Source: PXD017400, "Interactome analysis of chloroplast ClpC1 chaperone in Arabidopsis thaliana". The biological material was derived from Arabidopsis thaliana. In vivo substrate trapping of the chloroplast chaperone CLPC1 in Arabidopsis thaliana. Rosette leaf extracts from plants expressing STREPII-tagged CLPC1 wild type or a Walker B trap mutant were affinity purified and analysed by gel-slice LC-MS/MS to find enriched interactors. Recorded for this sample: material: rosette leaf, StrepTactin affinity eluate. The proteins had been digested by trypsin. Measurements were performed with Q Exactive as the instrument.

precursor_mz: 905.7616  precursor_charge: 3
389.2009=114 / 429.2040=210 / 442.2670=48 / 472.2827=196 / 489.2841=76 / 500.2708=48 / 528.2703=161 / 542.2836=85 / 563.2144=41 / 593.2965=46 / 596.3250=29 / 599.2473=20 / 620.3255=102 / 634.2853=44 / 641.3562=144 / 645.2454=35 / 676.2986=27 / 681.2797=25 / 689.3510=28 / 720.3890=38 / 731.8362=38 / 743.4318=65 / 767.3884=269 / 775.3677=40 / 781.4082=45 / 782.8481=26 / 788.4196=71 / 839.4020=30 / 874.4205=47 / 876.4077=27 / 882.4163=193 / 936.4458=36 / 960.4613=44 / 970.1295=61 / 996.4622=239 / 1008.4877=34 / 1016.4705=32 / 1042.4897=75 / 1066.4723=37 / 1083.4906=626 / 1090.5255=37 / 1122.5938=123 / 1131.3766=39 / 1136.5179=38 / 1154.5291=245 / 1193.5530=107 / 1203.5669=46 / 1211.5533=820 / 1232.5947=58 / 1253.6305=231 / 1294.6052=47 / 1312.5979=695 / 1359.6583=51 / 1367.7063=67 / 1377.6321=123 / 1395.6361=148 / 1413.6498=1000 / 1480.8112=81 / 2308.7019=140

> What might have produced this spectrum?
* VAEEVIFGDENVTTGASNDFMQVSR [near certain, 99%]

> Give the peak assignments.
{"489.2841": "y4", "620.3255": "y5", "767.3884": "y6", "882.4163": "y7", "996.4622": "y8", "1083.4906": "y9", "1154.5291": "y10", "1211.5533": "y11", "1312.5979": "y12", "1413.6498": "y13", "429.2040": "b4", "528.2703": "b5", "641.3562": "b6", "788.4196": "b7", "960.4613": "b9", "1203.5669": "b11", "1066.4723": "y9-NH3", "1136.5179": "y10-H2O", "1193.5530": "y11-H2O", "1294.6052": "y12-H2O", "1395.6361": "y13-H2O", "500.2708": "a5"}

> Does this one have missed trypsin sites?
No missed sites.

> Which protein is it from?
ATP-dependent zinc metalloprotease FTSH 5, chloroplastic (FTSH5, Q9FH02), residues 575 to 599 (not unique: other genes encoding it, 4).

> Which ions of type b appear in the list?
b4, b5, b6, b7, b9 and b11.

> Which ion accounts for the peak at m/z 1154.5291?
The peak at m/z 1154.5291 comes from y10, that is, the last 10 residues (ASNDFMQVSR), charge 1+.